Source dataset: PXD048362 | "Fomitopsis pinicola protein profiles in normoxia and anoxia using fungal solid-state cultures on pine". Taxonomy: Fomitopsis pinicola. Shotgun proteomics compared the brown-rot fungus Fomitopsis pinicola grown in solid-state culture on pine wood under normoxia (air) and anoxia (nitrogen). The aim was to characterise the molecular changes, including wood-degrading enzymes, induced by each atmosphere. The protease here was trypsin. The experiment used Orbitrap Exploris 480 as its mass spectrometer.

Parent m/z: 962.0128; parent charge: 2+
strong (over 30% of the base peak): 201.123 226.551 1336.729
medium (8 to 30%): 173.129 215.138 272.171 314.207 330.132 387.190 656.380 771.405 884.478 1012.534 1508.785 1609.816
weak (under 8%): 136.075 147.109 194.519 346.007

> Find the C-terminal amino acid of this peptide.
That is arginine (R).

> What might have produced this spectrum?
TVITGDPNLQLDEVGVPR
Certainty: 99%

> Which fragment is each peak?
173.129 a2+; 201.123 b2+; 215.138 int(IT); 272.171 y2+; 314.207 b3+; 387.190 int(ITGD); 656.380 y6+; 771.405 y7+; 884.478 y8+; 1012.534 y9+; 1336.729 y12+; 1508.785 y14+; 1609.816 y15+

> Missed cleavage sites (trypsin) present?
There are none.

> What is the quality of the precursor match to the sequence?
m/z (calc) = 962.0127; error = +0.1 ppm.